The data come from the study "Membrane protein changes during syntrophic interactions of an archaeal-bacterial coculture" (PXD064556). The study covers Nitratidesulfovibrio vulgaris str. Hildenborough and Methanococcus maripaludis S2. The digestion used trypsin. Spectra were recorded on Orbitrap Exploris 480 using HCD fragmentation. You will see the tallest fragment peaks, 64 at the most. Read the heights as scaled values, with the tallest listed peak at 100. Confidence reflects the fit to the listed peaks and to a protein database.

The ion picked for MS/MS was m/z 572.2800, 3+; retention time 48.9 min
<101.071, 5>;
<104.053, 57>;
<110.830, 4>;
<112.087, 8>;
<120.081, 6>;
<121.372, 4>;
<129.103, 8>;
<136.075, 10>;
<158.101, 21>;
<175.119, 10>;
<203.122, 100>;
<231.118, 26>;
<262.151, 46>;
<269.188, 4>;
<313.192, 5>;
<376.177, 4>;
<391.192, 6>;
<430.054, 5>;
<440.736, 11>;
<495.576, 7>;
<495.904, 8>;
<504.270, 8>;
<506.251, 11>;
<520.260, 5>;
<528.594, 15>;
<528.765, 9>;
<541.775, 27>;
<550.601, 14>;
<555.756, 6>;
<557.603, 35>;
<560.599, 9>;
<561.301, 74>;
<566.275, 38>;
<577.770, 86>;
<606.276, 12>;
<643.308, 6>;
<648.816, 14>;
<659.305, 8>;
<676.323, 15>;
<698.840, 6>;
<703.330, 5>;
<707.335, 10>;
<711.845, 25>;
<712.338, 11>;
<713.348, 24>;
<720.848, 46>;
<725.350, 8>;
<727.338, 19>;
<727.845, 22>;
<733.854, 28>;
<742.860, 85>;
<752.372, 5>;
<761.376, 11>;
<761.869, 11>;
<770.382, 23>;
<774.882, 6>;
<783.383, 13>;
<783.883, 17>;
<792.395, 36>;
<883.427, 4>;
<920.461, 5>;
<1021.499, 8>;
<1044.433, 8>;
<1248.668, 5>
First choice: unassigned
Precursor neutral mass: 1713.818 Da